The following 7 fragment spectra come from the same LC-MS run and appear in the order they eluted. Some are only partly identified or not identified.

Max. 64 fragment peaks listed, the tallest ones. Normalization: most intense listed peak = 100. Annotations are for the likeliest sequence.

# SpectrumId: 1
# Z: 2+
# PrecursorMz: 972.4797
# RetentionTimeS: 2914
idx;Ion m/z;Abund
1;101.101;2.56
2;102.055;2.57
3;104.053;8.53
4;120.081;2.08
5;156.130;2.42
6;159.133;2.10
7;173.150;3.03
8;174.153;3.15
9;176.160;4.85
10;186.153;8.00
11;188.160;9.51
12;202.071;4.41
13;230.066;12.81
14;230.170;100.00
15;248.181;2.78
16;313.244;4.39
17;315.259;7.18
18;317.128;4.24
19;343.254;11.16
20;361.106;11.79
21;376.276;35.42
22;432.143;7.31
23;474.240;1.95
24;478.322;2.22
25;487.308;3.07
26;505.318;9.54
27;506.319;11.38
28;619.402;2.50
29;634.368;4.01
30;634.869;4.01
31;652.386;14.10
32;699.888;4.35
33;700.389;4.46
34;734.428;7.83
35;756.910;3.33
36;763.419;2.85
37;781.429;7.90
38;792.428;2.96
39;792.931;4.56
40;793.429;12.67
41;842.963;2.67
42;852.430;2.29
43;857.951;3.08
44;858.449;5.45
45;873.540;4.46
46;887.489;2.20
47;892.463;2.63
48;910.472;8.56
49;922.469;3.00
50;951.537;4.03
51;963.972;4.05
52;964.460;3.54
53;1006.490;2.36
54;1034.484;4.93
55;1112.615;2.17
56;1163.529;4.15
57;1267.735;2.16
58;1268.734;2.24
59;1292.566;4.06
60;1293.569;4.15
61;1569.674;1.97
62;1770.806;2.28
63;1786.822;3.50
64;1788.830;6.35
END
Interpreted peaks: 376.276 [y1 +K(tmt)], 505.318 [y2 +E], 652.386 [y3 +F], 781.429 [y4 +E], 910.472 [y5 +E], 1034.484 [b6], 1163.529 [b7 +E], 1292.566 [b8 +E], 487.308 [y2-H2O], 763.419 [y4-H2O], 892.463 [y5-H2O], 1006.490 [a6], 963.972 [prec-NH3(2+)], 317.128 [int. MAN], 102.055 [imm E], 104.053 [imm M], 120.081 [imm F], 230.170 [whole tag], 1293.569 [b8 isotope]
Ranked matches:
1. (tmt)-EMANMK(succ)EEFEK(tmt) (probable, 85%)

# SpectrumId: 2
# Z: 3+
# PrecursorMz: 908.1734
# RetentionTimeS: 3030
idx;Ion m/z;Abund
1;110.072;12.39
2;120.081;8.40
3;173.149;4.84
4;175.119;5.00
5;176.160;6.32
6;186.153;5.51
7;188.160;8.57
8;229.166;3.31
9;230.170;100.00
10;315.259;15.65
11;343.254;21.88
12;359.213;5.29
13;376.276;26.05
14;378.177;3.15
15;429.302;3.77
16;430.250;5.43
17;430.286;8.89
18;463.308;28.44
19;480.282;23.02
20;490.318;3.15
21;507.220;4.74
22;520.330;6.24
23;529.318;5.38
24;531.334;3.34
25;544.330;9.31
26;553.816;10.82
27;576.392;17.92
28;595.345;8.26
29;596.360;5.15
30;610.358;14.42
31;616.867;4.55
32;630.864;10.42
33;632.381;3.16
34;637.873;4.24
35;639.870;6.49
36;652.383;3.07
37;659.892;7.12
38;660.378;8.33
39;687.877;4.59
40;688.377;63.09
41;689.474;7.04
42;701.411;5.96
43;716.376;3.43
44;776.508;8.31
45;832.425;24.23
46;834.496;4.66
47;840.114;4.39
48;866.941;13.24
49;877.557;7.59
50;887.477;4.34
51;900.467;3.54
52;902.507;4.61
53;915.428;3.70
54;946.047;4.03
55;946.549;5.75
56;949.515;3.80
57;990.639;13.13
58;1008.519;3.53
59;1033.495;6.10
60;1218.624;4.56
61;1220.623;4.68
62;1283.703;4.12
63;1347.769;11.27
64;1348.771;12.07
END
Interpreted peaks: 376.276 [y1 +K(tmt)], 463.308 [y2 +S], 576.392 [y3 +L], 689.474 [y4 +L], 776.508 [y5 +S], 877.557 [y6 +T], 990.639 [y7 +L], 1347.769 [y10 +NQD], 946.047 [y13(2+) +K(tmt)AN(deam)], 343.254 [b1 +(tmt)-I], 430.286 [b2 +S], 531.334 [b3 +T], 660.378 [b4 +E], 832.425 [b6 +GD], 595.345 [b7(2+) +K(tmt)], 630.864 [b8(2+) +A], 688.377 [b9(2+) +N(deam)], 866.941 [b12(2+) +NQD], 544.330 [y8-H2O(2+)], 1008.519 [b15-H2O(2+)], 315.259 [a1], 632.381 [a4], 902.507 [prec-NH3(3+)], 429.302 [int. K(tmt)A], 230.170 [whole tag], 946.549 [y13(2+) isotope], 1348.771 [y10 isotope]
Ranked matches:
1. (tmt)-ISTEGDK(tmt)AN(deam)NQDLTSLLSK(tmt) (probable, 95%)

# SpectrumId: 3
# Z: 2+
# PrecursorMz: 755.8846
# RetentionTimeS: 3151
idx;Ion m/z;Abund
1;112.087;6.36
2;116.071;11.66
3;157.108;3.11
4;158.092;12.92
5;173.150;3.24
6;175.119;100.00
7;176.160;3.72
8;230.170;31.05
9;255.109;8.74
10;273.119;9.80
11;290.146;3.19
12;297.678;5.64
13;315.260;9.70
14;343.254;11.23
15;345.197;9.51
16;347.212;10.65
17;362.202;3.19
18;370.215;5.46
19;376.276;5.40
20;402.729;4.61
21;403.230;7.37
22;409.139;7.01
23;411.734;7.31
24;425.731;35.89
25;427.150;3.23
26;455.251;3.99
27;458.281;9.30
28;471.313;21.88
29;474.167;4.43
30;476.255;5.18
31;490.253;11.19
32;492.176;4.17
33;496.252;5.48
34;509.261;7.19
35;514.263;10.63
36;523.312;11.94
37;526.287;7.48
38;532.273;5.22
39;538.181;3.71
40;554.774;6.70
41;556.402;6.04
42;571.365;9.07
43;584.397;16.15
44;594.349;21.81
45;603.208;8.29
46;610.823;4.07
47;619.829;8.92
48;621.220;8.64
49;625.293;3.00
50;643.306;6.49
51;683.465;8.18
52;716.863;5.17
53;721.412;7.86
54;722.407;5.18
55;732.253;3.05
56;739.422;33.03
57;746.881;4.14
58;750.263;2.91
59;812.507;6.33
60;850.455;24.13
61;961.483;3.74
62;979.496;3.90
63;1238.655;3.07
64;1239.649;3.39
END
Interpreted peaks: 175.119 [y1 +R], 290.146 [y2 +D], 403.230 [y3 +L], 532.273 [y4 +E], 343.254 [b1 +(tmt)-I], 471.313 [b2 +Q], 584.397 [b3 +L], 683.465 [b4 +V], 850.455 [b5 +E(ca)], 979.496 [b6 +E], 157.108 [y1-H2O], 158.092 [y1-NH3], 273.119 [y2-NH3], 514.263 [y4-H2O], 643.306 [y5-H2O], 961.483 [b6-H2O], 315.260 [a1], 556.402 [a3], 746.881 [prec-H2O(2+)], 112.087 [imm R-NH3], 230.170 [whole tag]
Ranked matches:
1. (tmt)-IQLVEEELDR with a calcium ion in place of two protons (+37.947 Da) (unlocalised) (probable, 90%)

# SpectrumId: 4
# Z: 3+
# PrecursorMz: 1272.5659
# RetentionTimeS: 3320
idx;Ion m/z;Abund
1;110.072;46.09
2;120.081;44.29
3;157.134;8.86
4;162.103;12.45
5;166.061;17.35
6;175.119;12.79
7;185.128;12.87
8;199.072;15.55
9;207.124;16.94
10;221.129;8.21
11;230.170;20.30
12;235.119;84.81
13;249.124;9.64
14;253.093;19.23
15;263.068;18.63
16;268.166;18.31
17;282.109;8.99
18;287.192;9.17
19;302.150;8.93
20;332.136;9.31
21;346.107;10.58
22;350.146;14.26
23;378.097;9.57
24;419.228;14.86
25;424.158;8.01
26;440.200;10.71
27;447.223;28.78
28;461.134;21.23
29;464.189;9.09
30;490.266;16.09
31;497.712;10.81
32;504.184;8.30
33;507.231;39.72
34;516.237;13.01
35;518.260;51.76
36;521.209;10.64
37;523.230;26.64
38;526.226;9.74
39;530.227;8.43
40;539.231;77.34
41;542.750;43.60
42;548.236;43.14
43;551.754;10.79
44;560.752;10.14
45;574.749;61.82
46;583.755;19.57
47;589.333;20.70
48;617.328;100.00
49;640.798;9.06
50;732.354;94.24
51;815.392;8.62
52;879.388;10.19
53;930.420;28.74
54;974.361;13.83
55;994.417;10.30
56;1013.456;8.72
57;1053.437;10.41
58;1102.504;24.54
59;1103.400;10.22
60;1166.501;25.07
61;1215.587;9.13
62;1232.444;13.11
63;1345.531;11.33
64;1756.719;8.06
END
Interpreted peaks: 175.119 [y1 +R], 974.361 [y6], 1103.400 [y7 +E], 1232.444 [y8 +E], 1345.531 [y9 +I], 287.192 [b1 +(tmt)-G], 447.223 [b2 +C(cam)], 518.260 [b3 +A], 617.328 [b4 +V], 732.354 [b5 +D], 879.388 [b6 +M(ox)], 994.417 [b7 +D], 1166.501 [b9 +TA], 523.230 [y3-NH3], 815.392 [b6-CH4SO], 930.420 [b7-CH4SO], 1102.504 [b9-CH4SO], 1215.587 [b10-CH4SO], 419.228 [a2], 490.266 [a3], 589.333 [a4], 350.146 [int. PHD], 378.097 [int. DM(ox)D], 424.158 [int. HDNG], 464.189 [int. PHDN], 521.209 [int. PHDNG], 110.072 [imm H], 120.081 [imm F], 230.170 [whole tag]
Ranked matches:
1. (tmt)-GC(cam)AVDM(ox)DTALATFIPHDNGPAAIEEC(cam)C(cam)NW(diox)FR (possible, 40%)

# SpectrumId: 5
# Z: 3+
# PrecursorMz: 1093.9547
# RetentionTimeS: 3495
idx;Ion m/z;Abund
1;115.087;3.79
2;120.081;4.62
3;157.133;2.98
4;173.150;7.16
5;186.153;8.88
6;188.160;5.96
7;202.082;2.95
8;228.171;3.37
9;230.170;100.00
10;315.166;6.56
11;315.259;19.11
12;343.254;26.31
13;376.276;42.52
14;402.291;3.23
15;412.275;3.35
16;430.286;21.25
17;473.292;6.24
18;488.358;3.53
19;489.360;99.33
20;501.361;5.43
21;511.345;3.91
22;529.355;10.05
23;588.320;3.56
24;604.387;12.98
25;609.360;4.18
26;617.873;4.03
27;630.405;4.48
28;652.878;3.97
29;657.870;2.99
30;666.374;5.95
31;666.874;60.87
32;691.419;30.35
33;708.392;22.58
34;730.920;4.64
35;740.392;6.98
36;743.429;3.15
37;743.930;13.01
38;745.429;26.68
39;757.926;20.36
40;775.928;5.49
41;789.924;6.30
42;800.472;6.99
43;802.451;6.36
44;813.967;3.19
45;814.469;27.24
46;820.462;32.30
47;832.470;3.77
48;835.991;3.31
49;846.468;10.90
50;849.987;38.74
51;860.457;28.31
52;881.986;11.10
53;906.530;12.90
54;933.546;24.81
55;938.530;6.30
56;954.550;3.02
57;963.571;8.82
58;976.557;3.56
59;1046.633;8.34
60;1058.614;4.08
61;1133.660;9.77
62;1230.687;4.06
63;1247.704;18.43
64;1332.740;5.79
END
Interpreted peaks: 376.276 [y1 +K(tmt)], 489.360 [y2 +L], 604.387 [y3 +D], 691.419 [y4 +S], 820.462 [y5 +E], 933.546 [y6 +I], 1046.633 [y7 +L], 1133.660 [y8 +S], 1247.704 [y9 +N], 343.254 [b1 +(tmt)-L], 430.286 [b2 +S], 529.355 [b3 +V], 630.405 [b4 +T], 745.429 [b5 +D], 860.457 [b6 +D], 609.360 [b7(2+) +K(tmt)], 1332.740 [b8 +D], 666.874 [b8(2+)], 740.392 [b9(2+) +M(ox)], 789.924 [b10(2+) +V], 846.468 [b11(2+) +L], 881.986 [b12(2+) +A], 938.530 [b13(2+) +L], 802.451 [y5-H2O], 1230.687 [y9-NH3], 412.275 [b2-H2O], 511.345 [b3-H2O], 657.870 [b8-H2O(2+)], 315.259 [a1], 402.291 [a2], 501.361 [a3], 202.082 [int. NS], 315.166 [int. NSL], 473.292 [int. DK(tmt)], 588.320 [int. DDK(tmt)], 230.170 [whole tag]
Ranked matches:
1. (tmt)-LSVTDDK(tmt)DM(ox)VLALRNSLIESDLK(tmt) selected as M+1 (probable, 95%)
2. (tmt)-LSVTDDK(tmt)DM(ox)VLALRN(deam)SLIESDLK(tmt) (unlikely, 5%)
Deamidation and a 13C precursor both add about 1 Da.

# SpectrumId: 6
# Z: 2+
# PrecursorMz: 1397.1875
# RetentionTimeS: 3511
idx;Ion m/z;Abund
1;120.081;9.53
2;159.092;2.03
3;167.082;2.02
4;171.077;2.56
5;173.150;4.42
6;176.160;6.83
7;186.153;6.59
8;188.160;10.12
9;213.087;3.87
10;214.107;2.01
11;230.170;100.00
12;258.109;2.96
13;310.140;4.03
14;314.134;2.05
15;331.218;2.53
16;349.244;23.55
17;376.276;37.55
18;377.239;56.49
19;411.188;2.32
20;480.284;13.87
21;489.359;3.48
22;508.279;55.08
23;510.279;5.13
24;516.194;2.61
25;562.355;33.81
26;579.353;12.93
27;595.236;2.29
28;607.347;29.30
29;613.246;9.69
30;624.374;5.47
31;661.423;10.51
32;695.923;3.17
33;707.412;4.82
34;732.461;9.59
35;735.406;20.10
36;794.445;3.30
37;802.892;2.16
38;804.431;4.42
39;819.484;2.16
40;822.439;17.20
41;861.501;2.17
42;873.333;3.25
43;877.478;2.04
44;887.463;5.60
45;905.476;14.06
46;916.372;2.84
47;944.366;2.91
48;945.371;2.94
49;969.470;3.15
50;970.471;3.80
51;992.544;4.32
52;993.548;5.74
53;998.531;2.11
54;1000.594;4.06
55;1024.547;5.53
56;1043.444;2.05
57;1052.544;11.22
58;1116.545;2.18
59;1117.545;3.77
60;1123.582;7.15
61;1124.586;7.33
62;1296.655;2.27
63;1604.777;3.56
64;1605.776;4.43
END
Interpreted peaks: 376.276 [y1 +K(tmt)], 562.355 [y2 +W], 661.423 [y3 +V], 732.461 [y4 +A], 861.501 [y5 +E], 992.544 [y6 +M], 1604.777 [y12], 802.892 [y12(2+)], 377.239 [b1 +(tmt)-F], 508.279 [b2 +M], 607.347 [b3 +V], 735.406 [b4 +Q], 822.439 [b5 +S], 969.470 [b6 +M(ox)], 1116.545 [b7 +F], 804.431 [b5-H2O], 905.476 [b6-CH4SO], 1052.544 [b7-CH4SO], 1123.582 [b8-CH4SO], 349.244 [a1], 480.284 [a2], 579.353 [a3], 707.412 [a4], 794.445 [a5], 213.087 [int. PD], 310.140 [int. PPD], 314.134 [int. PDT], 411.188 [int. PPDT], 516.194 [int. PDTSD], 613.246 [int. PPDTSD], 120.081 [imm F], 159.092 [imm W], 230.170 [whole tag], 970.471 [b6 isotope], 993.548 [y6 isotope], 1117.545 [b7 isotope], 1124.586 [b8-CH4SO isotope], 1605.776 [y12 isotope]
Ranked matches:
1. (tmt)-FMVQSM(ox)FAPPDTSDMEAVWK(tmt) selected as M+2 (confident, 99%)

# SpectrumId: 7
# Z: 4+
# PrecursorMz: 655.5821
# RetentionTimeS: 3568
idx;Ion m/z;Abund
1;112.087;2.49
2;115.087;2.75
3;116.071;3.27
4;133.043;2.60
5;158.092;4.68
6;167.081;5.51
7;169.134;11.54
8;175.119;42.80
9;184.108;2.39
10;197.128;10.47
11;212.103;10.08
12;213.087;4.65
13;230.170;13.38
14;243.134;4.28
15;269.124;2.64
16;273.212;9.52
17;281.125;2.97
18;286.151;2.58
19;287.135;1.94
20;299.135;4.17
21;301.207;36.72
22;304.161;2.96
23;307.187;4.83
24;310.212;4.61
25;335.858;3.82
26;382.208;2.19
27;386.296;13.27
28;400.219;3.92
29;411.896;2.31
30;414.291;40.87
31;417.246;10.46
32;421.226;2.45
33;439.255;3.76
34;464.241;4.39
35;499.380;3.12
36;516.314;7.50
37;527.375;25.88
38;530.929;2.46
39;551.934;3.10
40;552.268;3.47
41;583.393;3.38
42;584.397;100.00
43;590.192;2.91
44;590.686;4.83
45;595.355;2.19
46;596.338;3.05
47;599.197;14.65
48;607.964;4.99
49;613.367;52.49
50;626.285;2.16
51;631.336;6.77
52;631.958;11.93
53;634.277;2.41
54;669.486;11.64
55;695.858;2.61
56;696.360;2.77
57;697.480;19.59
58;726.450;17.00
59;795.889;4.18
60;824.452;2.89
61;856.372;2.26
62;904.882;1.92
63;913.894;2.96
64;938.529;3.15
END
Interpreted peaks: 175.119 [y1 +R], 304.161 [y2 +E], 417.246 [y3 +L], 516.314 [y4 +V], 613.367 [y5 +P], 307.187 [y5(2+)], 726.450 [y6 +I], 938.529 [y8 +PD], 856.372 [y14(2+)], 301.207 [b1 +(tmt)-A], 414.291 [b2 +I], 527.375 [b3 +L], 584.397 [b4 +G], 697.480 [b5 +L], 158.092 [y1-NH3], 286.151 [y2-H2O], 287.135 [y2-NH3], 400.219 [y3-NH3], 595.355 [y5-H2O], 596.338 [y5-NH3], 824.452 [y7-NH3], 904.882 [y15-NH3(2+)], 273.212 [a1], 386.296 [a2], 499.380 [a3], 669.486 [a5], 169.134 [int. PV-CO], 184.108 [int. PN-CO], 197.128 [int. PV], 212.103 [int. PN], 213.087 [int. PD], 243.134 [int. LE], 281.125 [int. PNS-H2O], 299.135 [int. PNS], 310.212 [int. IPV], 382.208 [int. GLPN], 439.255 [int. PVLE], 112.087 [imm R-NH3], 133.043 [imm C(cam)], 230.170 [whole tag]
Ranked matches:
1. (tmt)-AILGLPNSVEEMC(cam)PDIPVLER and a calcium ion in place of two protons (+37.947 Da), position not fixed by the fragments (probable, 90%)

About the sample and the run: This sample is of Mus musculus origin. Experimental condition: strain: C57BL/6 background; material: tibialis anterior muscle; health: mixed: healthy and Duchenne muscular dystrophy models; time: 80 weeks of age; multiplexed genotypes: wild type, mdx, mdx52 (3 mice each); fraction: IEF fraction 21. The proteins were cleaved with trypsin. Fragmentation: HCD; instrument: Q Exactive.